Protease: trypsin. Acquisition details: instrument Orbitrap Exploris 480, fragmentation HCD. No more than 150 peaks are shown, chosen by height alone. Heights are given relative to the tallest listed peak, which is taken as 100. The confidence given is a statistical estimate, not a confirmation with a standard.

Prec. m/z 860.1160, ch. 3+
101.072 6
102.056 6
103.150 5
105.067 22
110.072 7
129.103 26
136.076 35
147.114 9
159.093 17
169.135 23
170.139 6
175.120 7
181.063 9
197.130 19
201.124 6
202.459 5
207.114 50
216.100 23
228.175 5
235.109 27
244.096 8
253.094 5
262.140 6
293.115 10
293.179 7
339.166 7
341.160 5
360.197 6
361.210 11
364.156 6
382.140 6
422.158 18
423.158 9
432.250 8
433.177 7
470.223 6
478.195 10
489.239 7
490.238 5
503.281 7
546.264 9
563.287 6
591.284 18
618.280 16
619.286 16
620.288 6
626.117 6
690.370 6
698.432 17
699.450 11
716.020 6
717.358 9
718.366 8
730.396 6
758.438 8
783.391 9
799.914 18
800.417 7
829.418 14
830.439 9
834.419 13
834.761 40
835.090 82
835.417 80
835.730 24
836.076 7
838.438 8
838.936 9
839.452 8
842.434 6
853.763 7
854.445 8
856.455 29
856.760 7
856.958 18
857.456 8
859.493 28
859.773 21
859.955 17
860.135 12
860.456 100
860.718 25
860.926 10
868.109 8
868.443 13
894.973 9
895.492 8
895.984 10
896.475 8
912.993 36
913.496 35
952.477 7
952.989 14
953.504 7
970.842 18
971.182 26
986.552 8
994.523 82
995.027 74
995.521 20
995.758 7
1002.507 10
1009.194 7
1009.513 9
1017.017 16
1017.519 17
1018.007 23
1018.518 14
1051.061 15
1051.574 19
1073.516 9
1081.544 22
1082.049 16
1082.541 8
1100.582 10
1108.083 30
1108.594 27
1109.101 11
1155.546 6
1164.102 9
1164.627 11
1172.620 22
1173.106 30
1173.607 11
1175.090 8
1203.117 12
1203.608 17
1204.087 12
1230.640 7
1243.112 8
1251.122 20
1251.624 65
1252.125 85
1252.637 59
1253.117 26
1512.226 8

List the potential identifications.
  AYENLYIIRPDLDDEALAAAVDK	very high, 99%

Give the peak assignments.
[(102.056, "immonium E"), (129.103, "y1-H2O"), (136.076, "immonium Y"), (147.114, "y1"), (207.114, "a2"), (235.109, "b2"), (262.140, "y2"), (361.210, "y3"), (364.156, "b3"), (432.250, "y4"), (478.195, "b4"), (503.281, "y5"), (563.287, "a5"), (591.284, "b5"), (758.438, "y8"), (799.914, "y15^2+"), (800.417, "y15^2+ iso1"), (854.445, "p-NH3^3+"), (856.455, "y16^2+"), (856.958, "y16^2+ iso1"), (857.456, "y16^2+ iso2"), (912.993, "y17^2+"), (913.496, "y17^2+ iso1"), (994.523, "y18^2+"), (995.027, "y18^2+ iso1"), (995.521, "y18^2+ iso2"), (1002.507, "y10"), (1051.061, "y19^2+"), (1108.083, "y20^2+"), (1108.594, "y20^2+ iso1"), (1109.101, "y20^2+ iso2"), (1164.102, "y21-NH3^2+"), (1172.620, "y21^2+"), (1230.640, "y12")]

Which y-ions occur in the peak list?
y1, y2, y3, y4, y5, y8, y10, y12, y15, y16, y17, y18, y19, y20 and y21.

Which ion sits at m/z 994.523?
The peak at m/z 994.523 is the ion y18^2+, which here means the last 18 residues (YIIRPDLDDEALAAAVDK), charge 2+.